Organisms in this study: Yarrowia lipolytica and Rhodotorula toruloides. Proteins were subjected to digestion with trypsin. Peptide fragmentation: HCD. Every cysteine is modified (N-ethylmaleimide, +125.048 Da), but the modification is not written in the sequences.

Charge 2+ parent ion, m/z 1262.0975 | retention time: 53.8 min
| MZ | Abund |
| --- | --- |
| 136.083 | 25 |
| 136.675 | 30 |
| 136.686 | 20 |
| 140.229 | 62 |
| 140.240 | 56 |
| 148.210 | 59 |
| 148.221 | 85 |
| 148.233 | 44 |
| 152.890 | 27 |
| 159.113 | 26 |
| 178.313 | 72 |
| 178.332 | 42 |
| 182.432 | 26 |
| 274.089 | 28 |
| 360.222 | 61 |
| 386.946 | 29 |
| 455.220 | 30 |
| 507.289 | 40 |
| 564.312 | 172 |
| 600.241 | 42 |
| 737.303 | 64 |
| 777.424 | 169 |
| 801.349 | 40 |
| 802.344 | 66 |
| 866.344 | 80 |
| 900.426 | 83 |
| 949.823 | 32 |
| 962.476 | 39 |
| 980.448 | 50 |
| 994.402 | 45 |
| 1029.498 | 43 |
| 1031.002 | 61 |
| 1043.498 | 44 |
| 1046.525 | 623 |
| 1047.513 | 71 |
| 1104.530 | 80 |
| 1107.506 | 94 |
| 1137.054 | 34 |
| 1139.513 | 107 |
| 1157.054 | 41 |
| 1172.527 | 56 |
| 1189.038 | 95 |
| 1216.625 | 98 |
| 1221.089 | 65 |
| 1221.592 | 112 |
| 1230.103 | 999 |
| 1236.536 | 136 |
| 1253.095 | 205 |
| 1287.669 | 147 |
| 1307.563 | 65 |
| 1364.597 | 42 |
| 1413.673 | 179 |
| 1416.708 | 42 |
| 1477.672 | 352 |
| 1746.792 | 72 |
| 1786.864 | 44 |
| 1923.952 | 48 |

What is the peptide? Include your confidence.
SVEM[Oxidation]HHEQLEAGLPGDNVGFNVK
Estimated confidence: 99%

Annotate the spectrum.
1230.103 parent-CH4SO++, 1046.525 y10, 1477.672 b13, 1253.095 parent-H2O++, 1413.673 b13-CH4SO, 564.312 y5, 777.424 y7, 1287.669 y13, 1236.536 b10, 1139.513 b21++, 1216.625 y12, 1189.038 b22++, 1107.506 b9, 1104.530 y20++, 866.344 b7, 1746.792 b16, 802.344 b7-CH4SO, 1307.563 b11, 737.303 b6, 360.222 y3, 1031.002 y19++, 1172.527 b10-CH4SO, 980.448 b18++, 1923.952 y18, 994.402 b8, 1786.864 y17, 1029.498 y10-NH3, 1416.708 y14, 600.241 b5, 1364.597 b12, 507.289 y4, 962.476 y18++, 159.113 a2

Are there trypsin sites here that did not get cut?
Missed cleavages: none.

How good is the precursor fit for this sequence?
The calculated value is m/z 1262.1003, and the resulting error is -2.2 ppm.

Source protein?
Elongation factor 1-alpha (Rt10032_c19g6138, A0A511KP50, Rhodotorula toruloides), residues 289 to 311; it is shared, with other genes numbering 4.